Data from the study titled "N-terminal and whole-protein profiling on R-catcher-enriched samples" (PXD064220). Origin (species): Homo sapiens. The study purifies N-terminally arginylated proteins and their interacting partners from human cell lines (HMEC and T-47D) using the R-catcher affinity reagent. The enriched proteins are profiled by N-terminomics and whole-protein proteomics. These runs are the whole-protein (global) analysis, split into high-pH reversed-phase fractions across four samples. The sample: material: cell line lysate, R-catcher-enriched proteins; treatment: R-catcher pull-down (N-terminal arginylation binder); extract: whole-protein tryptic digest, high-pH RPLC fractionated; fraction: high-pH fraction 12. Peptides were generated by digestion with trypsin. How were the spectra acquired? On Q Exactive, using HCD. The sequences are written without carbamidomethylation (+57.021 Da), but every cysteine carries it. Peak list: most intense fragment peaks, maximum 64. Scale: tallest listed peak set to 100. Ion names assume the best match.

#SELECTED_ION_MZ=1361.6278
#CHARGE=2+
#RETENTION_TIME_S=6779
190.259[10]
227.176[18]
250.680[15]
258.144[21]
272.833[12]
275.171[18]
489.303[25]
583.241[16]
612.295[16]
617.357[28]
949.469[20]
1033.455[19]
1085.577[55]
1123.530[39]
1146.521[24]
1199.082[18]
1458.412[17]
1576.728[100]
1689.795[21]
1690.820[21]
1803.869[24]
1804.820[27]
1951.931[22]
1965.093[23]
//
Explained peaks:
y2: 275.171
y4: 489.303
y5: 617.357
y8: 949.469
y10: 1123.530
y15: 1576.728
y16: 1689.795
y17: 1803.869
b2: 227.176
b9: 1033.455
b10: 1146.521
y2-NH3: 258.144
Sequence: LLEDGEDFNLGD[Dehydrated]ALDSSNSMQTIQK
Assignment confidence: doubtful, 20%
Also possible: LLEDGEDFNLGDALD[Dehydrated]SSNSMQTIQK [doubtful, 20%]; other [tentative, 60%]
Positional isomers that this scan does not fully resolve.